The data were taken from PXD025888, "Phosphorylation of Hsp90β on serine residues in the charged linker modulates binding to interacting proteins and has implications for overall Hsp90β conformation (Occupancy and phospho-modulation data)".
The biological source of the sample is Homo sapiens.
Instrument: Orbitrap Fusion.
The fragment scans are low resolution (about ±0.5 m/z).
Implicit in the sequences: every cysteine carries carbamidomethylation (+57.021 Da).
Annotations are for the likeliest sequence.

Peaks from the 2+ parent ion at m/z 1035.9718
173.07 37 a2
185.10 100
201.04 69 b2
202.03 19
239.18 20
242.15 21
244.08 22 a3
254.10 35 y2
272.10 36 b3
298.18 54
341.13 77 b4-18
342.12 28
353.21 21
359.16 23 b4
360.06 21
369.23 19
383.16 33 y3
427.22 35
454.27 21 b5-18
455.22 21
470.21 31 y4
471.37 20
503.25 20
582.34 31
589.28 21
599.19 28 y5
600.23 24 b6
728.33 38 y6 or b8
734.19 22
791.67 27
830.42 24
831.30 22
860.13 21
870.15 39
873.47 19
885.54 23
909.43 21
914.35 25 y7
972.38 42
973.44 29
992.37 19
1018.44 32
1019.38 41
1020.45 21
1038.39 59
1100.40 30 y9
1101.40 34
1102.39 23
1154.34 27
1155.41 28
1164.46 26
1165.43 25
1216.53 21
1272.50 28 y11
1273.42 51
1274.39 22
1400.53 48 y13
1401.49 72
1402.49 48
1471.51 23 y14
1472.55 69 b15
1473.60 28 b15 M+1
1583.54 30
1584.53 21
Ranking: {"AEASIQAGAGDGEWEESEVK[+8.0142]": 0.99}
Modified residues: a heavy SILAC label on K20
Elemental formula: C80[13C]6H131N21[15N]2O36
Theoretical neutral mass: 2069.9269 Da
Precursor error: +1.0 ppm
Backbone bonds with an ion: 12 of 19
Protein: Neuroblast differentiation-associated protein AHNAK (AHNAK, Q09666)
Position in protein: 5687-5706
Taxon: Homo sapiens